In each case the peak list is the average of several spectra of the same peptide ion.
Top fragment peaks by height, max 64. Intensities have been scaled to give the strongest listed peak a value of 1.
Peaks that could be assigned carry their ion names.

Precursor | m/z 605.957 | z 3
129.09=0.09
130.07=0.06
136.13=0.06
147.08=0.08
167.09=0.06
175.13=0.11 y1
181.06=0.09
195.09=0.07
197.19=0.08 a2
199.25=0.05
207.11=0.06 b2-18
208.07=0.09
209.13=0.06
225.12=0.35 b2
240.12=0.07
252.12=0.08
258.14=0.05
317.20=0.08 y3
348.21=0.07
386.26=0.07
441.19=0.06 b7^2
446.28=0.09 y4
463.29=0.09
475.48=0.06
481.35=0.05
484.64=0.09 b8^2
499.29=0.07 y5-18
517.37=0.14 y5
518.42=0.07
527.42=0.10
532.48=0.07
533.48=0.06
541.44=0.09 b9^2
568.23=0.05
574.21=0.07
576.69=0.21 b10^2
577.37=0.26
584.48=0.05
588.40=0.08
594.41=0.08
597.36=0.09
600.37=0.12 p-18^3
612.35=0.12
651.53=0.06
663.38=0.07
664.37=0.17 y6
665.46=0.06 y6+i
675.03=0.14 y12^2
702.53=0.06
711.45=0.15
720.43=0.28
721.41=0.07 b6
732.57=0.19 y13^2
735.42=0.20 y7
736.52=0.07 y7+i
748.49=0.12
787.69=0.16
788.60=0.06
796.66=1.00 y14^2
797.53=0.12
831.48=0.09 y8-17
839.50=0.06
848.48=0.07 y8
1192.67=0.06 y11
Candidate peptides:
1) SHQDRPC[Carbamidomethyl]SLAFAEAAR (0.99)
Elemental formula: C75H118N26O25S
Calculated mass: 1814.8482 Da
Explained intensity: 51%
Backbone bonds with an ion: 13 of 15
Stretches of unproven order: S1-H2

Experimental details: Source organism: Zea mays. Fragmentation by HCD. Fragment m/z values are accurate only to about 0.5.